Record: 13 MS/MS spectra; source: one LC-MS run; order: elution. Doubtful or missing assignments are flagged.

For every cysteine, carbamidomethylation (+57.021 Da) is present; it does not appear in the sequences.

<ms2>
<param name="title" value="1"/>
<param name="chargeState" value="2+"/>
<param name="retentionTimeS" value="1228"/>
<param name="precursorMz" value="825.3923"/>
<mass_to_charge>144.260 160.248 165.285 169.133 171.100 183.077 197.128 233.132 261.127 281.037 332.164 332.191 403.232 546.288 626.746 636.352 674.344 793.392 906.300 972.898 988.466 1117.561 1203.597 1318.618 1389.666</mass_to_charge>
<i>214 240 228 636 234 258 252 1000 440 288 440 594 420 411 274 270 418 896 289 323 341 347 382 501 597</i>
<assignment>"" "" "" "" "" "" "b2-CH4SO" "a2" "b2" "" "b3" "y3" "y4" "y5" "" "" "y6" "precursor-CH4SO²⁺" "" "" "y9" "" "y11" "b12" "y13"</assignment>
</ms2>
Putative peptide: M[Oxidation]IADSKNEAQE[Methyl]AGQK (85%)

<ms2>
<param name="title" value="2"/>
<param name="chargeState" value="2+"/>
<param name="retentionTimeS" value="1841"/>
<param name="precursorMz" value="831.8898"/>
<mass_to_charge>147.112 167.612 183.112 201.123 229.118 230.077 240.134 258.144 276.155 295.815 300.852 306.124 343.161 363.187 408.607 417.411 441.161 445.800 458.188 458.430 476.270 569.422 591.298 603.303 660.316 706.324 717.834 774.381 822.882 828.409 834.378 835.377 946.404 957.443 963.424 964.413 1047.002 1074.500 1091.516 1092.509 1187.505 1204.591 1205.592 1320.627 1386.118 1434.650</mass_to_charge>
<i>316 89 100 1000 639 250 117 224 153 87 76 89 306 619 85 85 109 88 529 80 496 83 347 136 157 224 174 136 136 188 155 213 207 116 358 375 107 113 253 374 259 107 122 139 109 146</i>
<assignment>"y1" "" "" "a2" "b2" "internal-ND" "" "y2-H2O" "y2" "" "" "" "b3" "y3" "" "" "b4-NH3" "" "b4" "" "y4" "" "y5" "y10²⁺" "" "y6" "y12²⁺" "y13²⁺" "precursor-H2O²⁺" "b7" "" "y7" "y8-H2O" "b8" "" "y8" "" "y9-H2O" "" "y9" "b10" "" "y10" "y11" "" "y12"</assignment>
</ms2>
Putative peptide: DLNDLKEEN[Deamidated]DLSEK (99%)

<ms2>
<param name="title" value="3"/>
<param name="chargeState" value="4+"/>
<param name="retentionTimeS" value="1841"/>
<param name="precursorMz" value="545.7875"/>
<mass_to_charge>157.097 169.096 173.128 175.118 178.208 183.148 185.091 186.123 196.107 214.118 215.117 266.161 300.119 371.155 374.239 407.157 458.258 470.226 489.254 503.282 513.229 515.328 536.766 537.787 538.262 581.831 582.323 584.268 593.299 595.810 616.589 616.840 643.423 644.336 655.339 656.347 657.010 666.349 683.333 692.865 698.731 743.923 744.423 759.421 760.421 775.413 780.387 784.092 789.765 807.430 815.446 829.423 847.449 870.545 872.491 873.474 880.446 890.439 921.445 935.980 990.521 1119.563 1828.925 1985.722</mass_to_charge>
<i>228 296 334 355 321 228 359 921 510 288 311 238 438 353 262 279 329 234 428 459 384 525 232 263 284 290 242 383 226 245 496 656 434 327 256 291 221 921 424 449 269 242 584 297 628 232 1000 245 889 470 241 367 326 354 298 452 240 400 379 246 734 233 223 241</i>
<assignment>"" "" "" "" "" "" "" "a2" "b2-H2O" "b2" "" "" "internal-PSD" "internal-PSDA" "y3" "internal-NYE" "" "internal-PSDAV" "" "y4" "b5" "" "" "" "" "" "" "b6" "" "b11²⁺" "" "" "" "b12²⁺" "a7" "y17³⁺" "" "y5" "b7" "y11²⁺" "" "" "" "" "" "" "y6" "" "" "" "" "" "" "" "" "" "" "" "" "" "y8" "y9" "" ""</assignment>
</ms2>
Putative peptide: [Formyl]-GKPSDAVLHKEPLNYENIK (50%)

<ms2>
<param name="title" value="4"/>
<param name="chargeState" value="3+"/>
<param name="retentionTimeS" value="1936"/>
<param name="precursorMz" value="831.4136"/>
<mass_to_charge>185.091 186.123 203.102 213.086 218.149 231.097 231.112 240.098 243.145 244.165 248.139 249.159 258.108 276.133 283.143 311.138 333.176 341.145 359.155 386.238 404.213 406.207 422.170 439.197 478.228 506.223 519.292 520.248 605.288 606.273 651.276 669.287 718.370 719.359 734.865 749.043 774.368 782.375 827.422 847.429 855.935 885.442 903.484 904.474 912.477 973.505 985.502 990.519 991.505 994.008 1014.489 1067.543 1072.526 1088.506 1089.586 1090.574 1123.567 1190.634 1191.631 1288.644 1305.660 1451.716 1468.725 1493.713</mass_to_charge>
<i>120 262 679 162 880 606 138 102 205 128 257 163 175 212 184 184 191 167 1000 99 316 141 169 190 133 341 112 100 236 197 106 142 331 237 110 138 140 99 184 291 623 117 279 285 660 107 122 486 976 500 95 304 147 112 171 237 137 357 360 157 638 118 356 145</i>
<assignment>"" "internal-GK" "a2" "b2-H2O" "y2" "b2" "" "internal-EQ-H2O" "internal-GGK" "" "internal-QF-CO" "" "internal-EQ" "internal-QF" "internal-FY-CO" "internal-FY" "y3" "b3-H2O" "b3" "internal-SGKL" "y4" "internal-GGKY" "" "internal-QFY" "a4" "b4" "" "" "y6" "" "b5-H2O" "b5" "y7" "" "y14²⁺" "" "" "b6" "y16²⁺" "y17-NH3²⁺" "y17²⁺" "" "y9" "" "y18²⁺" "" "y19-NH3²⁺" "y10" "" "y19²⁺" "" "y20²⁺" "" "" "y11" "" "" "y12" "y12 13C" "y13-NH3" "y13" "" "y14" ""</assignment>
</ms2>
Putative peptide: TEQFYLGGKYN[Deamidated]TVSGKLSNADAK (65%); else TEQFYLGGKYNTVSGKLSN[Deamidated]ADAK (30%)
Positional isomers that this scan does not fully resolve.

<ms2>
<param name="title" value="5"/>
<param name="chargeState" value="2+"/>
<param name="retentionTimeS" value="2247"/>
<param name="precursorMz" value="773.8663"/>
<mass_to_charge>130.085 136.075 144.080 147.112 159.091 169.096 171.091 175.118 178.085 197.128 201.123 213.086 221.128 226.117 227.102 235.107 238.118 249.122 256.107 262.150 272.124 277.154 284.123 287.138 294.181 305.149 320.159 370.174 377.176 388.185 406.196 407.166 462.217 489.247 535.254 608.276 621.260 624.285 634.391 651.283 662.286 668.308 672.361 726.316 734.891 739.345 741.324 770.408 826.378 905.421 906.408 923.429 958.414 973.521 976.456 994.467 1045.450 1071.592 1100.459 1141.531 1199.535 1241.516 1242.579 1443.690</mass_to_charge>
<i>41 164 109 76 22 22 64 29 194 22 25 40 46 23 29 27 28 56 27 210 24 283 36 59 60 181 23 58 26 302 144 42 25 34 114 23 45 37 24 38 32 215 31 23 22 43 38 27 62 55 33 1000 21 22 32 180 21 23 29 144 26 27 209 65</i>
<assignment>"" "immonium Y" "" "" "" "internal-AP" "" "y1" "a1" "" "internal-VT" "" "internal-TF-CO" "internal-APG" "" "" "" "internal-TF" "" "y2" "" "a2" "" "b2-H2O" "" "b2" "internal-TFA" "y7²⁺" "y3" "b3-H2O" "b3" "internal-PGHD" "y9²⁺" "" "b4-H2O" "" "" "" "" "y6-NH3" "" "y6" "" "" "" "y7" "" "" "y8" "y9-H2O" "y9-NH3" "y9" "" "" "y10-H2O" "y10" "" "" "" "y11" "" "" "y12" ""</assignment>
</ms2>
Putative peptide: [Acetyl]-YVTFAPSAPGHDSR (85%)

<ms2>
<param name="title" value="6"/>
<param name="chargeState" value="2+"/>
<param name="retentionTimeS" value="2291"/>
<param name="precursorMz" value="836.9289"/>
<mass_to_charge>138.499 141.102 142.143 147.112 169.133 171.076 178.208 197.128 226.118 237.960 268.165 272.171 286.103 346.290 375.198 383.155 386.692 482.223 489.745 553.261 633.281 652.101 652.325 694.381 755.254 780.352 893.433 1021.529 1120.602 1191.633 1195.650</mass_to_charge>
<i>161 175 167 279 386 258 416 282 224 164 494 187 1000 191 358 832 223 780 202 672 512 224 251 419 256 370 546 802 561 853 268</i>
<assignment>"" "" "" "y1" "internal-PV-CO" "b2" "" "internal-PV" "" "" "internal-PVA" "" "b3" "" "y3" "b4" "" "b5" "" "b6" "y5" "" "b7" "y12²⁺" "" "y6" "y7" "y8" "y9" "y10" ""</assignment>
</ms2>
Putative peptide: [Delta:H(2)C(2)]-SGDPVAVKLFEENNK (90%)

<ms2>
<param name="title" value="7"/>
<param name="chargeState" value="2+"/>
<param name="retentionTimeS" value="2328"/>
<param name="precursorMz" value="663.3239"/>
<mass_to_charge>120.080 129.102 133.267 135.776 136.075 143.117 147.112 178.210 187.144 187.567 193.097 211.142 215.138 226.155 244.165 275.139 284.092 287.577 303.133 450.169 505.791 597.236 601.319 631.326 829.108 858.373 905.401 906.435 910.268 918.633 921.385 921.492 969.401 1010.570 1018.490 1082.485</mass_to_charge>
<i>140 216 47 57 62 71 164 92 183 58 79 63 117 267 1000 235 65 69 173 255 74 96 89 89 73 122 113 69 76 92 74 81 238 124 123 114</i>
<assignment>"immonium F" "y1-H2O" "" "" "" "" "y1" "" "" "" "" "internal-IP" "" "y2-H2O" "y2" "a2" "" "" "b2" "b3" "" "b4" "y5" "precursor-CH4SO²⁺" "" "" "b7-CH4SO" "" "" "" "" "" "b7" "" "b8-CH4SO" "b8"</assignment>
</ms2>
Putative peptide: [Delta:H(2)C(2)]-FEM[Oxidation]FKDEIPK (85%)

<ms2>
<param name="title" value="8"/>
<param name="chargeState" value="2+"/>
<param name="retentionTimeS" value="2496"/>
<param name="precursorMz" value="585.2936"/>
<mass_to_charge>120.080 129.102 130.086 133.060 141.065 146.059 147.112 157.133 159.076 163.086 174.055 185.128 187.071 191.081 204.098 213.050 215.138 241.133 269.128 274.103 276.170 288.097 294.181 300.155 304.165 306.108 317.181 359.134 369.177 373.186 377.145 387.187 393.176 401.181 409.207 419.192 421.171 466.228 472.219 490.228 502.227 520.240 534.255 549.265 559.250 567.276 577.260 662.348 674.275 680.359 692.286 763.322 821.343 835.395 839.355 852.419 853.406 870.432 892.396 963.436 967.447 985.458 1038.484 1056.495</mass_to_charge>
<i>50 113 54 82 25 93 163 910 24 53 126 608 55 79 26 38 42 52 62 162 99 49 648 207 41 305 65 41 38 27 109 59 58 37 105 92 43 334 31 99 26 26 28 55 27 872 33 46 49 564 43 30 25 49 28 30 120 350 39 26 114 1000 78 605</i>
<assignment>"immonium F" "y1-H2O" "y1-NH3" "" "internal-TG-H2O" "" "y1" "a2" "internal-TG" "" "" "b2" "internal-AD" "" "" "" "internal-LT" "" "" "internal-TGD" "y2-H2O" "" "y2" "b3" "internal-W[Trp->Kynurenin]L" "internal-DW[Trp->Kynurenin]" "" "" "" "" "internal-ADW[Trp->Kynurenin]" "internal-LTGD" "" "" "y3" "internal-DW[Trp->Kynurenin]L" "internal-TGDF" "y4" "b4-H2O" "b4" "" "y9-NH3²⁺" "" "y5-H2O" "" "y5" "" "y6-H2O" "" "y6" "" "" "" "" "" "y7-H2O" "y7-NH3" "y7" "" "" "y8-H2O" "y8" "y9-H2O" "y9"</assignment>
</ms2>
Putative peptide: LADW[Trp->Kynurenin]LTGDFK (90%)

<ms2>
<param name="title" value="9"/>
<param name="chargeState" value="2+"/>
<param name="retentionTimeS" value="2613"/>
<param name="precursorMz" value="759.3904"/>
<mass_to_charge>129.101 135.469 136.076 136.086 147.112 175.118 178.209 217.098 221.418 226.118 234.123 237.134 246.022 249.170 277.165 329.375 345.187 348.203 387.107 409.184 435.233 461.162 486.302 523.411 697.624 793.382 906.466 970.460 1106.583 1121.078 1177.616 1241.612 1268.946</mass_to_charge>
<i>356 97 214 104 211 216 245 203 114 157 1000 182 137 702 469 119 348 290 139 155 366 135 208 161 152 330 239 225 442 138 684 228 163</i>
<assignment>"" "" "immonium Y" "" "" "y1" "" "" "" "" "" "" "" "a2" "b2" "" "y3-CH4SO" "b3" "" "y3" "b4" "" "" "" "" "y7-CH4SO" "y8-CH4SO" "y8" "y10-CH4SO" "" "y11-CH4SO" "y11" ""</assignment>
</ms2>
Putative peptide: [Delta:H(2)C(2)]-IHASILGLYDSM[Oxidation]R (85%)

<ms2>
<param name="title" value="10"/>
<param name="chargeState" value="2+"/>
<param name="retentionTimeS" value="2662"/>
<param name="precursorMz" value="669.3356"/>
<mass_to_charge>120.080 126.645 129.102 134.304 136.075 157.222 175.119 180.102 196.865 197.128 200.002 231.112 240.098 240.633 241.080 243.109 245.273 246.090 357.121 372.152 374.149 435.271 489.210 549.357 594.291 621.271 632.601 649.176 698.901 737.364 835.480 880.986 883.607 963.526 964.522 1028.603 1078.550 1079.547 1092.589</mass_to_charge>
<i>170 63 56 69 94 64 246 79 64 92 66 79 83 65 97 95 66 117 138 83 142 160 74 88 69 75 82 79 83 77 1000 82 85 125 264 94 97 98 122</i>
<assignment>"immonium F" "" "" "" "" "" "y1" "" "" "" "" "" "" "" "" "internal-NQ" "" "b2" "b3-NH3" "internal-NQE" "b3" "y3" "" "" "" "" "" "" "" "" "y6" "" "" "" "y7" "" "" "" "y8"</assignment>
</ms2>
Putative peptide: MNQEPW[Trp->Kynurenin]LFLR (85%)

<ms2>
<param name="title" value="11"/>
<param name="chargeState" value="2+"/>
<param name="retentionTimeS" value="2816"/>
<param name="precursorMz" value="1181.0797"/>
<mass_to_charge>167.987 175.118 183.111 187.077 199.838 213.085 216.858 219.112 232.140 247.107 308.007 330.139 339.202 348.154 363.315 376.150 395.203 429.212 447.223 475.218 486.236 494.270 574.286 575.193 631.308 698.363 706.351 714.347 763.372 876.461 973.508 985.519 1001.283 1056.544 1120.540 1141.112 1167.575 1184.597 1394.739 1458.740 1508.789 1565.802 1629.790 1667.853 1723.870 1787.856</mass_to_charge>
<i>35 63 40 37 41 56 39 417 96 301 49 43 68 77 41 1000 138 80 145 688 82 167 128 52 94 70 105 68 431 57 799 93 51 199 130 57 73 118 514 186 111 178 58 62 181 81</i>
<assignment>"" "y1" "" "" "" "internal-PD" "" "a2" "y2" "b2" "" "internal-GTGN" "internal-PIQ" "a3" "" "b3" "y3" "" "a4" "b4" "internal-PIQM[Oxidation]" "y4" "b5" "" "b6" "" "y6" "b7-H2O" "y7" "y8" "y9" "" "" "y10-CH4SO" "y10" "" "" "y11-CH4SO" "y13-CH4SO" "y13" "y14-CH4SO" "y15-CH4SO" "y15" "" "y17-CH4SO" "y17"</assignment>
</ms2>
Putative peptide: [Delta:H(2)C(2)]-GYEVVGTGNPIQM[Oxidation]PIGPDVYGR (90%)

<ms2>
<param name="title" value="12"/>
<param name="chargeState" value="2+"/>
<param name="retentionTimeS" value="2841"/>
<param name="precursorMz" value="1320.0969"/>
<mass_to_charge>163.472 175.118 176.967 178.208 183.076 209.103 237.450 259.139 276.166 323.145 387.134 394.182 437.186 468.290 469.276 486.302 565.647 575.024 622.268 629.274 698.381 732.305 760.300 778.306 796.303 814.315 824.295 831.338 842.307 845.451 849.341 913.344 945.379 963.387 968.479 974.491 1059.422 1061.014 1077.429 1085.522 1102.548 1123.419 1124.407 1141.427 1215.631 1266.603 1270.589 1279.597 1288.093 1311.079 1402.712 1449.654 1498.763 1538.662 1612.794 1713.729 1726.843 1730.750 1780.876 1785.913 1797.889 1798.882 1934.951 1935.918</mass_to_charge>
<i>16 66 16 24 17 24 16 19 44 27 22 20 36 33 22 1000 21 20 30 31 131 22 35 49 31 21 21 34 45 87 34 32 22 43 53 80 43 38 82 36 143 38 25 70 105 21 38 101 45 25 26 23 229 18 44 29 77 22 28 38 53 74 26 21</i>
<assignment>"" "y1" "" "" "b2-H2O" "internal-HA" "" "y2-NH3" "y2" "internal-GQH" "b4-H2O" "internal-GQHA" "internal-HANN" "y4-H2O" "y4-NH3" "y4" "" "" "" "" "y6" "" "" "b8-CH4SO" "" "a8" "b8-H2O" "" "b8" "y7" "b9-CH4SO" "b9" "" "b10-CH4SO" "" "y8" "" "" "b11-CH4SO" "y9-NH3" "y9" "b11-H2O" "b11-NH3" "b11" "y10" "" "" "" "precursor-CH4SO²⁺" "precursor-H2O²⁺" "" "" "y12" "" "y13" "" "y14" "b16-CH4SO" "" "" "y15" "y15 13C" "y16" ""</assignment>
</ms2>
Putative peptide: [Acetyl]-TGM[Oxidation]GDGQHANNPWLQEFPDPITR (85%)

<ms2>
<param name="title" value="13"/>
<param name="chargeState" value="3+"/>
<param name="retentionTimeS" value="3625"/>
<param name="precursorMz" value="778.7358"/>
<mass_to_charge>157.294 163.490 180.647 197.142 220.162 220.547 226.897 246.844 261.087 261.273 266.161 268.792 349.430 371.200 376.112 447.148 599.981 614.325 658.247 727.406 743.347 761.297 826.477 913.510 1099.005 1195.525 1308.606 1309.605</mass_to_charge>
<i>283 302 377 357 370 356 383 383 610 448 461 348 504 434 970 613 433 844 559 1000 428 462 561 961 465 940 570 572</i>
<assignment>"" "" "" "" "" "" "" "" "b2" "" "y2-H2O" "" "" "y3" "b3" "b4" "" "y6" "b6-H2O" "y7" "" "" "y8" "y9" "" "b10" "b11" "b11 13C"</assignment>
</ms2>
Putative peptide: YD[Dehydrated]DAQTIYKDLLSVLTAASHK (85%)

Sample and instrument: The sample analysed here came from Flavobacterium johnsoniae UW101. Sample conditions: strain: UW101; extract: SDS-PAGE gel bands, trypsin digest. Digestion of the proteins employed trypsin. MS used: Orbitrap Fusion Lumos.